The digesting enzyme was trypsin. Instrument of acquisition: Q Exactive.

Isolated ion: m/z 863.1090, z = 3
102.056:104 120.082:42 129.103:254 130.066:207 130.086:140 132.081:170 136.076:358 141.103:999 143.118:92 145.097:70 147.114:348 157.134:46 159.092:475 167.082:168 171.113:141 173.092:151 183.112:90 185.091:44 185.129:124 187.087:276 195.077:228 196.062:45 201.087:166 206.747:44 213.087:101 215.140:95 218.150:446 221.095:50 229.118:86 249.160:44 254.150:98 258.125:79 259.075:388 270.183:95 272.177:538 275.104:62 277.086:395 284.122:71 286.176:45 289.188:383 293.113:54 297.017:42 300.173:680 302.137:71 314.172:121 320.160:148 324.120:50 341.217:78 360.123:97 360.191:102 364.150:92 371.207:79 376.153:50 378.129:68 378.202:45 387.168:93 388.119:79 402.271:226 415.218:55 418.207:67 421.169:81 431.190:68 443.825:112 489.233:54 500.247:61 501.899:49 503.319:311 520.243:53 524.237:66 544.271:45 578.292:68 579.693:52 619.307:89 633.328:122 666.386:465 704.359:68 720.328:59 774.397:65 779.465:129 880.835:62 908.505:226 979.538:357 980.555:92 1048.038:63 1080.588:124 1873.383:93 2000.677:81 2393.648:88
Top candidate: LWAEYGVLAVEM[Oxidation]ETAELYTLAAK (almost certain, 99%)
Mass error: +4.8 ppm
Matched intensity: 67%
Bonds covered: 14 of 22
Source protein: Uridine phosphorylase (deoD, A0A0B7GV64)
Order not fixed by the main ion series: L1-W2, Y5-G6, V7-E13
Peak labels: Imm-E 102.056, y1-H2O 129.103, y1-NH3 130.086, Imm-Y 136.076, internal-AV-CO 143.118, y3^2 145.097, y1 147.114, internal-LA-CO 157.134, Imm-W 159.092, internal-AV 171.113, internal-TA 173.092, internal-LA 185.129, internal-AE 201.087, internal-TL 215.140, y2 218.150, internal-VE 229.118, internal-WA 258.125, internal-EM[Oxidation]-H2O 259.075, internal-GVL 270.183, a2 272.177, internal-EY-H2O 275.104, internal-EM[Oxidation] 277.086, internal-ETA-H2O 284.122, internal-TLA 286.176, y3 289.188, internal-EY 293.113, b2 300.173, internal-ETA 302.137, internal-AEL 314.172, internal-YGV 320.160, internal-GVLA 341.217, internal-LYT-H2O 360.191, internal-AEY 364.150, b3 371.207, internal-VEM[Oxidation] 376.153, internal-LYT 378.202, internal-WAE 387.168, y4 402.271, internal-TAEL 415.218, internal-AEYG 421.169, b4 500.247, y5 503.319, y6 666.386, b6 720.328, y7 779.465, y8 908.505, y9 979.538, y10 1080.588